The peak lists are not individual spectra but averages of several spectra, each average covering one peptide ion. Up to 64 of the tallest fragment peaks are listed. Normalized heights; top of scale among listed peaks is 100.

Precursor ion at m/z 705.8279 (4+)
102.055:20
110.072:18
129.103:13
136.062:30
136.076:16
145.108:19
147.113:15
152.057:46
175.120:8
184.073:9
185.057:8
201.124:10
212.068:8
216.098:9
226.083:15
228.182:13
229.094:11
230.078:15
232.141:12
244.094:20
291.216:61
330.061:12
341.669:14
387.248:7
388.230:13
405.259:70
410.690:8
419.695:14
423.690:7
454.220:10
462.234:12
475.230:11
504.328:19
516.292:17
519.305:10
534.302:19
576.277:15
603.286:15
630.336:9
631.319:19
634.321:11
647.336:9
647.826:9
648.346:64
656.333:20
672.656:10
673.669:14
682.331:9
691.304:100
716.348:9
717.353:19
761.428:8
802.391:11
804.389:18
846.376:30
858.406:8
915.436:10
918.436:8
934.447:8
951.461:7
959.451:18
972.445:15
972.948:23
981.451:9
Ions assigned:
291.216 y1 +K(itraq4)
405.259 y2 +N
534.302 y3 +E
648.346 y4 +N
761.428 y5 +I
462.234 b3 +(itraq4)-TSE
576.277 b4 +N
691.304 b5 +D
804.389 b6 +I
918.436 b7 +N
387.248 y2-H2O
388.230 y2-NH3
516.292 y3-H2O
630.336 y4-H2O
631.319 y4-NH3
802.391 b12-H3PO4++
981.451 b15-H3PO4++
216.098 internal-EN-CO
226.083 internal-EN-H2O
230.078 internal-ND
244.094 internal-EN
102.055 imm. E
145.108 intact tag
Proposed peptide: (itraq4)-TSENDINENK(itraq4)TS(ph)ENDINENK(itraq4)
ID confidence: 70%
Could also be: (itraq4)-TSENDINENK(itraq4)T(ph)SENDINENK(itraq4) (confidence 25%)
The peaks do not settle the modification site.

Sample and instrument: Derived from Plasmodium falciparum. The fragmentation method was HCD.